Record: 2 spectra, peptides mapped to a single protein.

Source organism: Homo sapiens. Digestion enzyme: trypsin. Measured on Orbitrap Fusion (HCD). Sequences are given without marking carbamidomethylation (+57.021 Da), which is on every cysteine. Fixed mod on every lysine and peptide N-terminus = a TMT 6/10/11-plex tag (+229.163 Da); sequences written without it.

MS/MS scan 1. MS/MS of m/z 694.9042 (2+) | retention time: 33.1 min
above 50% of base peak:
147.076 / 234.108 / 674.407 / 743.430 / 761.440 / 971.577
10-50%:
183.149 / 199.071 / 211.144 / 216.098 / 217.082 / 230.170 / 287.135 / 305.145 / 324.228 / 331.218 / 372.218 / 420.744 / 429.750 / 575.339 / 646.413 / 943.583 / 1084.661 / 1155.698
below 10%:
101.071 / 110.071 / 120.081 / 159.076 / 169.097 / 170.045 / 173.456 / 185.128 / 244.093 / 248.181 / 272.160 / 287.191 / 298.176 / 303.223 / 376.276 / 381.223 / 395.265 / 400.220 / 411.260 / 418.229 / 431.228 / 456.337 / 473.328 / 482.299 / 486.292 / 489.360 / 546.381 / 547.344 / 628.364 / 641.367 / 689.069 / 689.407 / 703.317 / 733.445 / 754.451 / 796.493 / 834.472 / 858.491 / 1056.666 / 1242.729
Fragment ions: 761.44 = b5, 971.58 = b7, 234.11 = y2, 743.43 = b5-H2O, 147.08 = y1, 674.41 = b4, 1084.66 = b8, 331.22 = b1, 575.34 = b3, 217.08 = y2-NH3, 1155.70 = b9, 943.58 = a7, 211.14 = internal-PL, 230.17 = tag ion, 646.41 = a4, 183.15 = internal-PL-CO, 287.14 = y3-H2O, 305.15 = y3, 216.10 = y2-H2O, 324.23 = internal-PLL, 1056.67 = a8, 298.18 = internal-SPL, 547.34 = a3, 733.45 = a5, 1242.73 = b10, 482.30 = internal-PLLAS, 395.27 = internal-PLLA, 185.13 = internal-LA, 303.22 = a1, 159.08 = internal-AS, 120.08 = imm(F), 411.26 = internal-SPLL, 431.23 = internal-PFVS, 400.22 = y4-H2O, 641.37 = internal-PFVSPL, 418.23 = y4, 858.49 = b6, 628.36 = y6, 272.16 = internal-LAS, 101.07 = imm(Q)
Suggested sequence: TPFVSPLLASQ
P(correct): 0.99
Other contenders: none in contention

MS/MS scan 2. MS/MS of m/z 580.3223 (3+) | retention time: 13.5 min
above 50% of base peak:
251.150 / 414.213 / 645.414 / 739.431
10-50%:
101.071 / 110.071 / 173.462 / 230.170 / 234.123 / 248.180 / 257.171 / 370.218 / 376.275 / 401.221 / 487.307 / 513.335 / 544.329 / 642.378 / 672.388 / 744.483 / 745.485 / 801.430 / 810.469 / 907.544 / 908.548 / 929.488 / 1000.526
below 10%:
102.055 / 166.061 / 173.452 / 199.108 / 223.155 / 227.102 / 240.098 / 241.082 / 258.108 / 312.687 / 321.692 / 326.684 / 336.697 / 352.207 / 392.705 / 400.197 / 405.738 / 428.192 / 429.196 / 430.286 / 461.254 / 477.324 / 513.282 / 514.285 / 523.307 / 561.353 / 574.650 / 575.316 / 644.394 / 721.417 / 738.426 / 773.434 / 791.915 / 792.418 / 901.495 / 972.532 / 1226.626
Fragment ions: 739.43 = y4, 672.39 = b5, 370.22 = y4++, 801.43 = b6, 376.28 = y1, 513.34 = y2, 1000.53 = b8, 257.17 = y2++, 929.49 = b7, 230.17 = tag ion, 544.33 = b4, 810.47 = y5, 110.07 = imm(H), 642.38 = y3, 487.31 = b3, 101.07 = imm(Q), 405.74 = y5++, 430.29 = b2, 102.06 = imm(E), 574.65 = precursor-NH3+++, 240.10 = internal-QE-H2O, 644.39 = a5, 258.11 = internal-QE, 972.53 = a8, 773.43 = a6, 312.69 = y3-H2O++, 321.69 = y3++, 1226.63 = b10, 721.42 = y4-H2O, 227.10 = internal-PE, 461.25 = y6-NH3++, 901.50 = a7, 199.11 = internal-PE-CO
Suggested sequence: SLGGQEQAPEHK
P(correct): 0.99
Other contenders: none in contention

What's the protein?
Acrosin-binding protein (ACRBP, Q8NEB7).

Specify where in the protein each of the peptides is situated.
SLGGQEQAPEHK (185-196), TPFVSPLLASQ (402-412).

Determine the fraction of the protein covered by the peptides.
Residue count: 23 covered of 543 total (4%).